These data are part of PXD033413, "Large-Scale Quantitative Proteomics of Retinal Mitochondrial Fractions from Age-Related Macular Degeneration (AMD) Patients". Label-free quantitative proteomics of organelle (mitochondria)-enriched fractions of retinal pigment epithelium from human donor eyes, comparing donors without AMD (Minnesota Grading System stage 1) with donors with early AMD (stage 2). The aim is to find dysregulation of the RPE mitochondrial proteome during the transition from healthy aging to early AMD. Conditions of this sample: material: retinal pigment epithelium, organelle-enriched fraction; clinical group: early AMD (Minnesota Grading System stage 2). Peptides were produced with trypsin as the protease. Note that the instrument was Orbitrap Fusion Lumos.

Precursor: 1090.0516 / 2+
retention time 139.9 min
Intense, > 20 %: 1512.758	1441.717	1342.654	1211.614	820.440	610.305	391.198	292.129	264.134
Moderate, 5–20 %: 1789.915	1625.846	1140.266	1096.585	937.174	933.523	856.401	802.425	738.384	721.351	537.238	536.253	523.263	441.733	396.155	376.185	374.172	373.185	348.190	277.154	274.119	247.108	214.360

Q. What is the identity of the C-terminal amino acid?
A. That is lysine (K).

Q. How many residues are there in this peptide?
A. It contains 19 residues.

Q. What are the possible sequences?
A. QYVYIAVMDYLPISSTSTK [0.99]

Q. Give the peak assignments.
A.
264.134  a2
274.119  b2-H2O
277.154  int. YI
292.129  b2
348.190  int. YIA
373.185  b3-H2O
374.172  b3-NH3
391.198  b3
536.253  b4-H2O
537.238  b4-NH3
610.305  y6
721.351  b6-NH3
738.384  b6
802.425  y8-H2O
820.440  y8
933.523  y9
1096.585  y10
1211.614  y11
1342.654  y12
1441.717  y13
1512.758  y14
1625.846  y15